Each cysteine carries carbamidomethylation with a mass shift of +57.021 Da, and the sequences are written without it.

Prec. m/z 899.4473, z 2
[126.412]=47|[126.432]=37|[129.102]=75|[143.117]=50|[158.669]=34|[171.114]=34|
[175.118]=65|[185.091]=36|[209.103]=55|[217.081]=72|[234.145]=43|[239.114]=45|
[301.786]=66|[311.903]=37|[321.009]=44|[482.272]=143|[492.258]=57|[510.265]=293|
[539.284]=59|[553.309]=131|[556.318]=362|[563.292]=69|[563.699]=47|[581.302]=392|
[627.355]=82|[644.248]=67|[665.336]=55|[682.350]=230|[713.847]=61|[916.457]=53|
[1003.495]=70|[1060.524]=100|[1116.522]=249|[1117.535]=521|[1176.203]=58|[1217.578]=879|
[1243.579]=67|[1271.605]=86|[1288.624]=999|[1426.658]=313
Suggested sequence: GLTTHATGGSNSSAPAGGVR (confidence 90%)
Error: +2.0 ppm; Intensity explained: 63%; Measured neutral mass: 1796.880 Da; Order not fixed by the main ion series: G1-L2, T3-H5, G8-S13, P15-V19
Marked peaks: {"a2": 143.117, "b2": 171.114, "y1": 175.118, "int(HA)": 209.103, "int(TH)": 239.114, "a5": 482.272, "b5-H2O": 492.258, "b5": 510.265, "a6": 553.309, "y6": 556.318, "b6-H2O": 563.292, "b6": 581.302, "y7": 627.355, "b7": 682.350, "y14": 1217.578, "y15": 1288.624}

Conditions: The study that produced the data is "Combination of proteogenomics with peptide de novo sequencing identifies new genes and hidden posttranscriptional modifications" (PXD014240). The sample was prepared from Sordaria macrospora. Sample conditions: strain: R19027 (wild type); genotype: wild type; genome: PRJNA391581; material: mycelium; time: 7 days; medium: BMM liquid medium; method: trypsin digestion, pH 8. enzyme=trypsin.